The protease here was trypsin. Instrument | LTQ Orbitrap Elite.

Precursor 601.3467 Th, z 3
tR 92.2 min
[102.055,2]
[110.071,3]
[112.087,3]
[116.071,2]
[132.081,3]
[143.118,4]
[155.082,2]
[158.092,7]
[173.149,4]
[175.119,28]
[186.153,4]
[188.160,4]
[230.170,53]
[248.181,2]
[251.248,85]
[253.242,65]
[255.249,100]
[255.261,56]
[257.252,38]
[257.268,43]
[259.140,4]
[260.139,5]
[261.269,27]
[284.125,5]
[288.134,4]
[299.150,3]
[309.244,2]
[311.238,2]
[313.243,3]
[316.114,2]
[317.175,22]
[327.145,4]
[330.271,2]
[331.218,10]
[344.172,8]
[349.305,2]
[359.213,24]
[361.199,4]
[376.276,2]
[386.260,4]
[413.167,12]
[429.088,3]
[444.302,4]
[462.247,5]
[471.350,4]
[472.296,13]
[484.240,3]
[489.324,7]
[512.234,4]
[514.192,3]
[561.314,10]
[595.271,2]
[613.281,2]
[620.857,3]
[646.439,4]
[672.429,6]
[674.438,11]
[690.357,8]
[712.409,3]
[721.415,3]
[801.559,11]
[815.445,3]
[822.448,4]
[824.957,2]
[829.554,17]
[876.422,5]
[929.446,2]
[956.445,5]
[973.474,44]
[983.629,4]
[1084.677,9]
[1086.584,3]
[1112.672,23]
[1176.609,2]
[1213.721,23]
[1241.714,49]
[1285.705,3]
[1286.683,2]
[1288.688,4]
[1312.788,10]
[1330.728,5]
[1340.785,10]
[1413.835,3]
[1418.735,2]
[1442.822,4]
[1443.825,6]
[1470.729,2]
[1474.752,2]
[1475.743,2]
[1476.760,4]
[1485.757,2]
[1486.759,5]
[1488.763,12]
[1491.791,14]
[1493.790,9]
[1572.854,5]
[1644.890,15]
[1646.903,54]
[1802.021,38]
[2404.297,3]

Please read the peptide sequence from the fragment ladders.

The precursor is at m/z 601.3467, its charge is 3+, and its neutral mass is 1801.018 Da.

y series from the C-terminal end, starting value H2O + H+ (19.018):
y1 175.119: +156.101 = R
y2 361.199: +186.080 = W
y3 462.247: +101.048 = T
y4 561.314: +99.067 = V
y5 690.357: +129.043 = E
y 876.422: +186.065 = possibly W, or A + D, or E + G (order not shown)
y 973.474: +97.052 = P
y 1330.728: +357.254 = K(+229.16)
y 1443.825: +113.097 = L/I
Gap from the last y ion to MH+: 358.20 = E with the terminal +229.16

b series, read from the N-terminus, beginning at a proton (1.007):
b1 359.213: +358.206 = E with the terminal +229.16
b2 472.296: +113.083 = L/I
b3 829.554: +357.258 = K(+229.16)
b5 983.629: +154.075 = possibly G + P (order not shown)
b6 1112.672: +129.043 = E
b7 1241.714: +129.042 = E
b8 1340.785: +99.071 = V
Last b ion to whole peptide (MH+, less water): 443.23 = an unresolved gap

From b 983.629, y 876.422 and the neutral mass: 57.02 = G

(+229.16)-ELK(+229.16)PGEEVTWR matches; calculated mass 1801.014 Da. Telling L from I takes more than these masses.

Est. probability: 99%
Interpreted peaks: 230.170 tag ion, 1241.714 b7, 973.474 y8, 1802.021 precursor, 175.119 y1, 359.213 b1, 1213.721 a7, 1112.672 b6, 829.554 b3, 472.296 b2, 413.167 int. PGEE, 801.559 a3, 1312.788 a8, 1340.785 b8, 331.218 a1, 561.314 y4, 1084.677 a6, 690.357 y5, 344.172 y2-NH3, 158.092 y1-NH3, 1443.825 y10, 876.422 y7, 956.445 y8-NH3, 284.125 int. PGE, 462.247 y3, 1330.728 y9, 983.629 b5, 512.234 int. PGEEV, 361.199 y2, 444.302 a2, 112.087 R-NH3 immonium, 721.415 b9^2+, 712.409 b9-H2O^2+, 613.281 int. PGEEVT, 102.055 E immonium, 316.114 int. GEE